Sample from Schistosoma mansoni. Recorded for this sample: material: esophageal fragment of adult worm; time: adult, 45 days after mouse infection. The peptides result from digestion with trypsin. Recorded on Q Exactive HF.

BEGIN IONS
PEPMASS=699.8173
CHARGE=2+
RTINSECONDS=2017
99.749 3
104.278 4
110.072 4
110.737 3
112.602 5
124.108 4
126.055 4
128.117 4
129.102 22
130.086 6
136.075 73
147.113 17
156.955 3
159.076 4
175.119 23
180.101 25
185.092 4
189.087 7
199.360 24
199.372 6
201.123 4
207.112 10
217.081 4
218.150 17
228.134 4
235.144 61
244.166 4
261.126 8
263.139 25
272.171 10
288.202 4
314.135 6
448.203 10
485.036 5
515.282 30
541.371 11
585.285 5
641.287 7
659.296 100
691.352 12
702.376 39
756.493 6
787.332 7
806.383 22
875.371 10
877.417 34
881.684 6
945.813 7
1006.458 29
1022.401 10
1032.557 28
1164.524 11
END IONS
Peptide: YASAEADC[Carbamidomethyl]TAALR
Confidence: 0.99
Runners-up: none close
Molecular formula: C57H91N17O22S
Calculated mass: 1397.6245 Da
Error: -3.2 ppm
Share of listed intensity explained: 27%
Cleavages seen: 7 of 12
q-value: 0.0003
Source protein: RNA polymerase II-associated protein 3 (G4VHQ8)
Position in protein: 184-196
Organism: Schistosoma mansoni
Precursor neutral mass: 1397.620 Da
Stretches of unproven order: Y1-A2, S3-A4, C8-A11
Explained peaks:
175.119 y1
288.202 y2
691.352 y6
806.383 y7
877.417 y8
1006.458 y9
1164.524 y11
207.112 a2
136.075 imm(Y)